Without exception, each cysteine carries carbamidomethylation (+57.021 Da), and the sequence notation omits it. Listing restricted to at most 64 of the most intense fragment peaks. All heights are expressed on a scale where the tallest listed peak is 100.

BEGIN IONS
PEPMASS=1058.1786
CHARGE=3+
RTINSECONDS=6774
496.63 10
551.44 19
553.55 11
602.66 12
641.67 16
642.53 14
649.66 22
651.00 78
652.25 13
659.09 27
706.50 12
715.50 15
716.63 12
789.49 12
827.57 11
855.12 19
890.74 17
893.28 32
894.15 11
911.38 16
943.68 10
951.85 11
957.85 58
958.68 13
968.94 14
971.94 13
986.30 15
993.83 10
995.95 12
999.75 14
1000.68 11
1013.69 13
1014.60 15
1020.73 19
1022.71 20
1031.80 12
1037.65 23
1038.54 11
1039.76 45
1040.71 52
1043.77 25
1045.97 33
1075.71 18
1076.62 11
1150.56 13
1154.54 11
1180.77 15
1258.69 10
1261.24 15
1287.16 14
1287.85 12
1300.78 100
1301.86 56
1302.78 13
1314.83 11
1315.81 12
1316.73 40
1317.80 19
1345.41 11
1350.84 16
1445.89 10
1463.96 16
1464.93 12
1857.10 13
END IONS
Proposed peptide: LSGVQDGHQDISLLYTEP(ox)GAGQTHTAASFR
Confidence: likely, 65%
Precursor neutral mass: 3171.514 Da
Labelled peaks: [(551.44, "y5"), (602.66, "y12^2 or y17-18^3"), (659.09, "y13^2"), (789.49, "y7"), (890.74, "y8"), (968.94, "y18^2"), (1020.73, "y29^3 or b10-17"), (1037.65, "b10"), (1038.54, "b10+i"), (1040.71, "b20-18^2"), (1075.71, "y10"), (1076.62, "y10+i"), (1150.56, "b11"), (1258.69, "y23^2"), (1261.24, "b24^2"), (1287.16, "y24^2"), (1316.73, "y13"), (1317.80, "y13+i"), (1350.84, "b13"), (1445.89, "y14 or b14-18"), (1463.96, "b14"), (1464.93, "b14+i"), (1857.10, "b17")]

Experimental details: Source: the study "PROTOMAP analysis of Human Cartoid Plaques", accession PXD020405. Origin (species): Homo sapiens. Sample details: material: carotid atherosclerotic plaque tissue; clinical group: carotid atherosclerosis; method: SDS-PAGE in-gel tryptic digest, label-free LC-MS/MS; fraction: gel band 1. Cleavage enzyme: trypsin. Ion dissociation was performed by CID. Fragment m/z values are accurate only to about 0.5.